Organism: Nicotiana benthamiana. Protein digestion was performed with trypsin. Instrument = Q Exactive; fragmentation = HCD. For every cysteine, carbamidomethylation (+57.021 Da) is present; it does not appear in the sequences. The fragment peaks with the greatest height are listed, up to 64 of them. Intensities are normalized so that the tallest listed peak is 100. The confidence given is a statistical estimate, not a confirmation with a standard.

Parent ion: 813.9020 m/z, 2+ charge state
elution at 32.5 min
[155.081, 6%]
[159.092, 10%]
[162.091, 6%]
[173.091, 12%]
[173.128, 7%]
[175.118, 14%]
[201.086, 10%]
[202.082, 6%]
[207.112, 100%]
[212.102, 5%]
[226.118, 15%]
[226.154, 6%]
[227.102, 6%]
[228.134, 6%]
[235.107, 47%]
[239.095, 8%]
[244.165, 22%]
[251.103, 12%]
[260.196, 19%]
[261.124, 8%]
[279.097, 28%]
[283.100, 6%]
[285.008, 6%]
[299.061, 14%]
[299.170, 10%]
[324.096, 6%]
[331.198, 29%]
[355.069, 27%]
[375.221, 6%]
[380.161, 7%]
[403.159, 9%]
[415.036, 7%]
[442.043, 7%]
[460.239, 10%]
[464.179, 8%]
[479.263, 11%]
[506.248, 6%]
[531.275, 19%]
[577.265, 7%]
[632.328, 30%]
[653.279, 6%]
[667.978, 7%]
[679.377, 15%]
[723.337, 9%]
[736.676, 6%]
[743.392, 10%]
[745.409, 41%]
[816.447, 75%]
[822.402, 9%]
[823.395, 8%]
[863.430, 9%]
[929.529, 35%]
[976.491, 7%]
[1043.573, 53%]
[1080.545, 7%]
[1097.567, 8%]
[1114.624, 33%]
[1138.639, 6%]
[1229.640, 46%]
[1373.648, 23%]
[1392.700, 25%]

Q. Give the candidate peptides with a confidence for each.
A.
- SFYDANLALTAESPK | confident

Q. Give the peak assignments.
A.
155.081 → int. TA-H2O
173.091 → int. TA
201.086 → int. AE
207.112 → a2
226.154 → y2-H2O
228.134 → int. NL
235.107 → b2
244.165 → y2
251.103 → int. YD-CO
279.097 → int. YD
299.170 → int. ANL
331.198 → y3
380.161 → b3-H2O
460.239 → y4
464.179 → int. YDAN
531.275 → y5
632.328 → y6
745.409 → y7
816.447 → y8
929.529 → y9
1043.573 → y10
1229.640 → y12
1392.700 → y13

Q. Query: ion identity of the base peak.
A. What appears at m/z 207.112 is a2, namely the first 2 residues (SF), charge 1+, minus CO.

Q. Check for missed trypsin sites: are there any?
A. No, none.

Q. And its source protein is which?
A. Glucose-1-phosphate adenylyltransferase (LOC104215019, A0A1U7VDM6, Nicotiana sylvestris), residues 364 to 378.

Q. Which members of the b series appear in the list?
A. b2.